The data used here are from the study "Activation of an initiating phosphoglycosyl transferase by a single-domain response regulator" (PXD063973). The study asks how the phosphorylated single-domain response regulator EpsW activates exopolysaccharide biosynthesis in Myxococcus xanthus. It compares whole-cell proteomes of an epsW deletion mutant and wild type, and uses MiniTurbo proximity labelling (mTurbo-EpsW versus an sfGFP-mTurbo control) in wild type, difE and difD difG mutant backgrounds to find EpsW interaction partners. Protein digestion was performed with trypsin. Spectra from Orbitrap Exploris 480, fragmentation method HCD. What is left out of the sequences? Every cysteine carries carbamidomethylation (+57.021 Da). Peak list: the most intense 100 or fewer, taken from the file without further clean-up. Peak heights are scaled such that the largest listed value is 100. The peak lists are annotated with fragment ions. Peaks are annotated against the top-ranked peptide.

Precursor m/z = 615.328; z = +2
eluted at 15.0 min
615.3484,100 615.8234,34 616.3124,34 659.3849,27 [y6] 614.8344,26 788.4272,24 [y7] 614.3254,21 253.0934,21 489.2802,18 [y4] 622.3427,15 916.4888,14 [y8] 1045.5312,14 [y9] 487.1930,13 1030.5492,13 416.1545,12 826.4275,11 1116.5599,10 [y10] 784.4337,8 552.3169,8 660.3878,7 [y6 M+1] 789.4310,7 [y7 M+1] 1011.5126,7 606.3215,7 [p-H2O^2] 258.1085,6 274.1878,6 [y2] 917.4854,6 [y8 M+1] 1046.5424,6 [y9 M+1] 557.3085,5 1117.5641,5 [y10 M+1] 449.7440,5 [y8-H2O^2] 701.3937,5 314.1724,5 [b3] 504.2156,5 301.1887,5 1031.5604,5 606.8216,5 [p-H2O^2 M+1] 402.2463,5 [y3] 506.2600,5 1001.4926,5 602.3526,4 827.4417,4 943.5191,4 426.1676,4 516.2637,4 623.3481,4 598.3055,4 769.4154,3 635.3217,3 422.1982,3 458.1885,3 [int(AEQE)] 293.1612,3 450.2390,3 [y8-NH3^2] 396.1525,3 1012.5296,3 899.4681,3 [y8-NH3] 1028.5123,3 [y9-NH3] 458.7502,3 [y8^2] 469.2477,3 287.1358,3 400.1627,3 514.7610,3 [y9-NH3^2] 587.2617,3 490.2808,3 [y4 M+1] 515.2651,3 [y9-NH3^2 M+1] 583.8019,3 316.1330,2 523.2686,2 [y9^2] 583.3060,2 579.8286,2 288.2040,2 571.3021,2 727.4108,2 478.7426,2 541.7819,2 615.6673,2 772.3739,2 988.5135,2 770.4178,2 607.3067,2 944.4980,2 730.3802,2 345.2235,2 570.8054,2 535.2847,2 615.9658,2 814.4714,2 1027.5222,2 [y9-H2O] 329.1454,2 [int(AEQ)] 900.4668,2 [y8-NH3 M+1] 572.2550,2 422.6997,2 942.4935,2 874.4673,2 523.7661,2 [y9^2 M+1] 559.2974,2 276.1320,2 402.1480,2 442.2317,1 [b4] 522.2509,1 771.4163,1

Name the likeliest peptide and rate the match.
IAEQEGLSQVR - high, 99%

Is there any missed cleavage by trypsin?
None present.

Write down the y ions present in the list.
y2, y3, y4, y6, y7, y8, y9 and y10.

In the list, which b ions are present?
b3 and b4.